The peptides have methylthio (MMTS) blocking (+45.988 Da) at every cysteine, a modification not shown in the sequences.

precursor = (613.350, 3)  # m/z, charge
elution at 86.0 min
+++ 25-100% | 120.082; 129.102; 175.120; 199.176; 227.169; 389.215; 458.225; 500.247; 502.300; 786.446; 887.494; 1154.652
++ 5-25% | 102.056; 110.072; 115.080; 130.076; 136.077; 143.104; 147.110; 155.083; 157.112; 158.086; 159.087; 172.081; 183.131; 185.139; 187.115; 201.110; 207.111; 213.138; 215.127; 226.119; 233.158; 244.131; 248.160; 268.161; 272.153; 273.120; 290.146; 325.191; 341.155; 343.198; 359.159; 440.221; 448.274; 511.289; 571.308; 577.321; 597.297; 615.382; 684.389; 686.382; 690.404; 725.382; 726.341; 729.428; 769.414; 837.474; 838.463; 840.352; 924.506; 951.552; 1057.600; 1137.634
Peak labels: y1 +R = 175.120, y2 +D = 290.146, y3 +V = 389.215, y4 +L = 502.300, y5 +L = 615.382, y6 +N = 729.428, y7 +G = 786.446, y8 +T = 887.494, y10 +GL = 1057.600, y11 +P = 1154.652, b6 = 684.389, b8 +PG = 838.463, b9 +L = 951.552, y2-NH3 = 273.120, y7-NH3 = 769.414, y11-NH3 = 1137.634, int(VDK) = 343.198, int(DKD) = 359.159, int(VDKD) = 458.225
Peptide candidates: {"LLVDKDPGLTGNLLVDR": "very high"}
Molecular formula: C81H140N22O26
Calculated mass: 1837.0309 Da
Intensity explained: 37%
Bond coverage: 11 of 16
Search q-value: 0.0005
Residues the ladder does not order: L1-D6

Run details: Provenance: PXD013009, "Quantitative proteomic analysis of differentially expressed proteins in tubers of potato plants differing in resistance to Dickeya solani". Species: Solanum tuberosum. Sample conditions: material: tuber tissue. The peptides result from digestion with trypsin. The spectra were recorded on Q Exactive.